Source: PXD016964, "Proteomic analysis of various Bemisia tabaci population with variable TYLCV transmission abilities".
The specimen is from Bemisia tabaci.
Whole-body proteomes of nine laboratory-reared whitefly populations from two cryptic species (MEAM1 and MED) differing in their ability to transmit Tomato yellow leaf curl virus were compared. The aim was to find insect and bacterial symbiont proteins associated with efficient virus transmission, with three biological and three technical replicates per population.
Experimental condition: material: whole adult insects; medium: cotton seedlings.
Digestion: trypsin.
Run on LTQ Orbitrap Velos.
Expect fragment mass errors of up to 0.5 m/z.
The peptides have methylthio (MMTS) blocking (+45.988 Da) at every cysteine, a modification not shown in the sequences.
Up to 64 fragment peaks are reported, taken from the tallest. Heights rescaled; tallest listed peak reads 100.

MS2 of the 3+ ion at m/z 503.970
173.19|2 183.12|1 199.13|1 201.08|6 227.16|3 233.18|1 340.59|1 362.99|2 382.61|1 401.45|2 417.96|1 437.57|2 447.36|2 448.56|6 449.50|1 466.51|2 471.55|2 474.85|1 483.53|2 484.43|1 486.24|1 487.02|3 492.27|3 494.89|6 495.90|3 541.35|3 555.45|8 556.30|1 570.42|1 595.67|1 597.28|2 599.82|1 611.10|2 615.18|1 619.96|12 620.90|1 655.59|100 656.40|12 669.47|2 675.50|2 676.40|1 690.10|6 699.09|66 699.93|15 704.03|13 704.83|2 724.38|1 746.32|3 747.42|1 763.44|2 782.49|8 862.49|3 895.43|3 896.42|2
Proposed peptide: ISAELTPVEVPVKK (secure)
Chemical formula: C69H120N16O21 | Explained intensity: 63% | Neutral mass: 1508.888 Da
What each peak is: 173.19 [a2]; 201.08 [b2]; 401.45 [b4]; 448.56 [y8²⁺]; 471.55 [y4]; 555.45 [y10²⁺]; 619.96 [y11²⁺]; 655.59 [y12²⁺]; 690.10 [y13-H2O²⁺]; 699.09 [y13²⁺]